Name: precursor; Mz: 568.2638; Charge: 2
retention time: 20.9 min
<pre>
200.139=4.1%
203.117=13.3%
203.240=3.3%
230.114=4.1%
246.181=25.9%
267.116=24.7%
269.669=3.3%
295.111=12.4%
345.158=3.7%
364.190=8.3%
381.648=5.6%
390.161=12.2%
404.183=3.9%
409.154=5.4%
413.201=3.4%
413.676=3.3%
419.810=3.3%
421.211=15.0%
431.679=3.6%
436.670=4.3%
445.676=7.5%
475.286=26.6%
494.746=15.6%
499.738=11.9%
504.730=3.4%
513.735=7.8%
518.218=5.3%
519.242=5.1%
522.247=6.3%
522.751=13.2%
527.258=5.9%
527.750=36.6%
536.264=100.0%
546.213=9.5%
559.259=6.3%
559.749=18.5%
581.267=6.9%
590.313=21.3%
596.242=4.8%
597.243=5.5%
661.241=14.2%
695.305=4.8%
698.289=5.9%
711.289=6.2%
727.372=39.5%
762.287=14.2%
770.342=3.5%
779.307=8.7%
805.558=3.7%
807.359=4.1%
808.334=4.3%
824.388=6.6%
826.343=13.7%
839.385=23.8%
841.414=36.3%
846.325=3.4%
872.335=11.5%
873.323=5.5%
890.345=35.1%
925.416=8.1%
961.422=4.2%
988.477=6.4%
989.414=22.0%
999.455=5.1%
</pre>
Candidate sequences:
1. M[Oxidation]FNHDTQVK	very high, 99%
Calculated monoisotopic mass: 1134.5128 Da; Share of listed intensity explained: 71%; Bond coverage: 8 of 8; Protein: Mitochondrial respiratory chain complexes assembly protein rca1-like protein (CTHT_0029080, G0S820); Position in protein: 445-453; Precursor neutral mass: 1134.513 Da; Order taken from the database: none
What each peak is:
int TQ	230.11
y2	246.18
a2	267.12
b2	295.11
b3-CH4SO	345.16
y6^2+	364.19
b6^2+	381.65
b3	409.15
y7^2+	421.21
b7-H2O^2+	436.67
b7^2+	445.68
y4	475.29
y8^2+	494.75
a4	518.22
p-CH4SO^2+	536.26
b4	546.21
p-H2O^2+	559.26
p-NH3^2+	559.75
y5	590.31
b5-CH4SO	597.24
b5	661.24
b6-CH4SO	698.29
y6	727.37
b6	762.29
y7-NH3	824.39
b7-CH4SO	826.34
y7	841.41
b7-H2O	872.34
b7-NH3	873.32
b7	890.35
b8-CH4SO	925.42
a8	961.42
y8	988.48
b8	989.41

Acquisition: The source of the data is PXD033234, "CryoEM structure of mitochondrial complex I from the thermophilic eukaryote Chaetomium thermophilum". This one is from Thermochaetoides thermophila. Sample conditions: material: purified mitochondrial complex I. Enzyme: trypsin. Mass spectrometer Orbitrap Fusion Lumos, fragmentation HCD.